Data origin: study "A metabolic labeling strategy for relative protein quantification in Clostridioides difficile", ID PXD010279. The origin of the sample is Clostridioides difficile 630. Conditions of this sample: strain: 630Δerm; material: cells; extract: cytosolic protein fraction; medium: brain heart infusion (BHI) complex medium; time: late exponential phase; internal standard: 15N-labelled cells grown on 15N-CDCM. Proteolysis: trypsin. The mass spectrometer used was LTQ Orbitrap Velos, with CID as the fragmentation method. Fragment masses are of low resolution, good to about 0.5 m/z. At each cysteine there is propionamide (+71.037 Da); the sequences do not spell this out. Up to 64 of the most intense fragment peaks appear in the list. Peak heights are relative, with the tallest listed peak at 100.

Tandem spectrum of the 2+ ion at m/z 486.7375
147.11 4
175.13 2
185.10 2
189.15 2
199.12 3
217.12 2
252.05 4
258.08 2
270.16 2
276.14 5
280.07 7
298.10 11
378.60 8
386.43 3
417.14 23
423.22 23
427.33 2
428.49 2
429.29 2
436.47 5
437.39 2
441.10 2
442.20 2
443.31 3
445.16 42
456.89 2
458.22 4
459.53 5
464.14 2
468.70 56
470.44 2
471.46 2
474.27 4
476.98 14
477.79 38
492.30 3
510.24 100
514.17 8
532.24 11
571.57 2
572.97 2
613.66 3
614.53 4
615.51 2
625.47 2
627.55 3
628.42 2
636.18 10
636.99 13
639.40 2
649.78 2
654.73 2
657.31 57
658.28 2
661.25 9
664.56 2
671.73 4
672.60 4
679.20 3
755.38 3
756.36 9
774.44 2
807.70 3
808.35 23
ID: ESVFSFEK
Est. probability: 99%
Alternatives: -
Formula: C45H65N9O15; Monoisotopic mass: 971.4600 Da; Intensity explained: 59%; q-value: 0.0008; From protein: Isoleucine--tRNA ligase (ileS, Q182V2); Order not fixed by the main ion series: E1-S2
Annotation: y1 147.11 | a2 189.15 | b2-H2O 199.12 | b2 217.12 | y2-H2O 258.08 | y2 276.14 | b3-H2O 298.10 | y3 423.22 | b4-H2O 445.16 | prec-H2O 2+ 477.79 | y4-H2O 492.30 | y4 510.24 | b5-H2O 532.24 | y5-H2O 639.40 | y5 657.31 | y5 isotope 658.28 | b6-H2O 679.20 | y6 756.36 | b7-H2O 808.35